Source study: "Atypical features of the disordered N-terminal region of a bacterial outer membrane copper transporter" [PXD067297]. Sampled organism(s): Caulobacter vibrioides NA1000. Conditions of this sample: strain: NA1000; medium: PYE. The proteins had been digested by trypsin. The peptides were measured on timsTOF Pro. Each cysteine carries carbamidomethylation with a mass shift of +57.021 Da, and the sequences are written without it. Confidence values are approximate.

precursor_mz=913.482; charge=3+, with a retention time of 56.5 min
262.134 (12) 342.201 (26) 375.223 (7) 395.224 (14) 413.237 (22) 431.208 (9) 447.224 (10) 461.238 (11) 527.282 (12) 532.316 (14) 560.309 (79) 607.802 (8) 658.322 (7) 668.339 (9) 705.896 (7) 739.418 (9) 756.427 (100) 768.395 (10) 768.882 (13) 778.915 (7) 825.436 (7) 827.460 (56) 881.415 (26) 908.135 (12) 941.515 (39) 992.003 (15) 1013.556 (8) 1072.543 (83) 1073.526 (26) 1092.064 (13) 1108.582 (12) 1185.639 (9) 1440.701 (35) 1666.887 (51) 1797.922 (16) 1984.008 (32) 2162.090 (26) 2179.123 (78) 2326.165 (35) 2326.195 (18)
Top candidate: EVIAFPLNQQGQDLLMNAPANVLDK
ID confidence: 90%
Modifications: none | Explained intensity: 68% | Bonds covered: 10 of 24 | Measured neutral mass: 2737.424 Da | Residues the ladder does not order: E1-I3, P6-D13, P19-V22, L23-K25
Peak identities: 756.43 = y7; 1072.54 = y10; 560.31 = b5; 2179.12 = y20; 827.46 = y8; 1666.89 = b15; 941.52 = y9; 1440.70 = b13; 2162.09 = y20-NH3; 342.20 = b3; 413.24 = b4; 2326.20 = y21; 1797.92 = b16; 395.22 = b4-H2O; 532.32 = a5; 1185.64 = y11; 375.22 = y3